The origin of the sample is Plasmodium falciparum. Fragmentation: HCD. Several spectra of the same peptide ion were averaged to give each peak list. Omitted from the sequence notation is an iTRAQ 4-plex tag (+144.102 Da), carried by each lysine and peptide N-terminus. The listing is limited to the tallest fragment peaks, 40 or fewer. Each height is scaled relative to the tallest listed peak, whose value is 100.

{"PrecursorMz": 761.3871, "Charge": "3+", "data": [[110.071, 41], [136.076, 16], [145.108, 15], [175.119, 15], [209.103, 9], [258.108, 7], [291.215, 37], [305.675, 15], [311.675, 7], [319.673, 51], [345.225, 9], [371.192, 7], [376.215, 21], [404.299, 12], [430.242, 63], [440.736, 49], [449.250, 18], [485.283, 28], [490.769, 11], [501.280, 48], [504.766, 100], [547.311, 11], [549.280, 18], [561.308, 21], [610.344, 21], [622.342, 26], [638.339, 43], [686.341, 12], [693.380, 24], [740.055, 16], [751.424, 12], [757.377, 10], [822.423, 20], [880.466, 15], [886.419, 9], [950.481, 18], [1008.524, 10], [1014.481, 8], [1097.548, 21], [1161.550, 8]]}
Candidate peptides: {"GLDAHLEQIFQEAHGM[Oxidation]VAR": 0.99}
Calculated mass: 2281.1395 Da | Backbone bonds with an ion: 14 of 18 | Residues whose order the peaks leave open: G1-D3, G15-M16, V17-A18
Matched peaks: 175.119: y1 | 345.225: y3 | 549.280: y5 | 686.341: y6 | 757.377: y7 | 886.419: y8 | 1014.481: y9 | 1161.550: y10 | 430.242: b3 | 501.280: b4 | 638.339: b5 | 319.673: b5^2 | 751.424: b6 | 376.215: b6^2 | 880.466: b7 | 440.736: b7^2 | 1008.524: b8 | 504.766: b8^2 | 561.308: b9^2 | 485.283: y5-64 | 622.342: y6-64 | 693.380: y7-64 | 822.423: y8-64 | 950.481: y9-64 | 1097.548: y10-64 | 610.344: a5 | 740.055: precursor-64^3 | 209.103: internal AH | 258.108: internal EQ | 371.192: internal LEQ | 110.071: imm. H | 145.108: intact tag